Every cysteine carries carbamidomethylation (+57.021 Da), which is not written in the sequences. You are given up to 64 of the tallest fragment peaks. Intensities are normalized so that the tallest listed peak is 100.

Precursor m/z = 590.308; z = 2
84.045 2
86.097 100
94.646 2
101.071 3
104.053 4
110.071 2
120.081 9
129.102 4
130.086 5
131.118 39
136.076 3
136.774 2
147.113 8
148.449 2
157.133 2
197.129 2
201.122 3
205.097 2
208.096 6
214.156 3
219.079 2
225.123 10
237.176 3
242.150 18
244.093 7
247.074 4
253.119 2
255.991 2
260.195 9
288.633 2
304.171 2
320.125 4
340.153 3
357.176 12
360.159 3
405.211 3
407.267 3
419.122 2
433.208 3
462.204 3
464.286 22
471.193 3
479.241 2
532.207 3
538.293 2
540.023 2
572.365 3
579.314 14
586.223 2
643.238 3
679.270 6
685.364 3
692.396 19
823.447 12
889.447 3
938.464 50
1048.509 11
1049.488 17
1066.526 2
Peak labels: 84.045 = imm. Q-NH3, 86.097 = imm. L/I, 101.071 = imm. Q, 104.053 = imm. M, 120.081 = imm. F, 129.102 = y_1-H2O+, 130.086 = y_1-NH3+, 147.113 = y_1+, 205.097 = internal GF, 214.156 = a_2+, 219.079 = internal DM-CO, 225.123 = b_2-NH3+, 242.150 = b_2+, 244.093 = internal QD, 247.074 = internal DM, 260.195 = y_2+, 320.125 = internal DGF, 340.153 = b_3-NH3+, 357.176 = b_3+, 360.159 = internal DML, 407.267 = y_3+, 433.208 = internal LDGF, 464.286 = y_4+, 471.193 = b_4-NH3+, 579.314 = y_5+, 692.396 = y_6+, 823.447 = y_7+, 938.464 = y_8+, 1048.509 = y_9-H2O+, 1049.488 = y_9-NH3+, 1066.526 = y_9+
Ranking:
1. LQDMLDGFIK (99%)
Molecular formula: C53H86N12O16S; Backbone bonds with an ion: 9 of 9; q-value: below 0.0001; Measured neutral mass: 1178.601 Da

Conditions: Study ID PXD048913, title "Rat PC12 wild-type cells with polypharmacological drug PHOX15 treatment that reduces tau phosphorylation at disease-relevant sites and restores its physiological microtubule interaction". The sample was prepared from Rattus norvegicus. NGF-differentiated PC12 cells were lysed in 8 M urea, reduced, alkylated and digested with trypsin/Lys-C; phosphopeptides were enriched with TiO2. Nano-LC on a PepMap C18 column, 180 min gradient, Q Exactive, label-free quantification. Digestion of the proteins employed trypsin. Acquired on Q Exactive.